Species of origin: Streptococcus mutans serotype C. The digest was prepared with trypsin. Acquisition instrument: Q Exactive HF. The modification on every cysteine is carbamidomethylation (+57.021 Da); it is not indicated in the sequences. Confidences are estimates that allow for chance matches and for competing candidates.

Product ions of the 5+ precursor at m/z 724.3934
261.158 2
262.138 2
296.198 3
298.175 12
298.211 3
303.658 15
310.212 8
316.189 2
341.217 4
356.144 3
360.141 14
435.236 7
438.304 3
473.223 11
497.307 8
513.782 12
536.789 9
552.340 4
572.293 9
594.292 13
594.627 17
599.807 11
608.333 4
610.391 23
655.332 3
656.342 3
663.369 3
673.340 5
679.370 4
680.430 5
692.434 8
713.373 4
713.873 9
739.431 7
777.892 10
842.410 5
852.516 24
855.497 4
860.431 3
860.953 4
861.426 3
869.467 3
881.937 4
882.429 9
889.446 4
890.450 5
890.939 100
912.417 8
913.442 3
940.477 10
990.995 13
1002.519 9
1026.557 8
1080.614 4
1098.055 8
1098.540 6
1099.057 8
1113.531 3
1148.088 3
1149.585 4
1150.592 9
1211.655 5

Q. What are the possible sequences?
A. TAKPVILEPMMLVTITVPEENLGDVMGHVTARR [0.99]

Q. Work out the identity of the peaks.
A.
890.94,y16 2+
852.52,b8
610.39,b6
594.63,y16 3+ M+1
360.14,int. PMM
594.29,y16 3+
991.00,y18 2+
298.18,int. TVP
513.78,y9 2+
599.81,y11 2+
473.22,int. PMML
940.48,y17 2+
777.89,y14 2+
882.43,y16-NH3 2+
572.29,int. PMMLV
310.21,int. PVI
1026.56,y9
497.31,b5
1098.06,y20 2+
739.43,y6
842.41,y15 2+
1211.66,b11
890.45,y24 3+
673.34,int. PMMLVT
552.34,int. PVILE
713.37,y13 2+
881.94,y16-H2O 2+
1080.61,b10
356.14,int. PEE
656.34,y12 2+
438.30,int. KPVI

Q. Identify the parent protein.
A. Elongation factor G (fusA, Q8DVV4), residues 594 to 626.

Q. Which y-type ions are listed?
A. y6, y9, y11, y12, y13, y14, y15, y16, y17, y18, y20 and y24.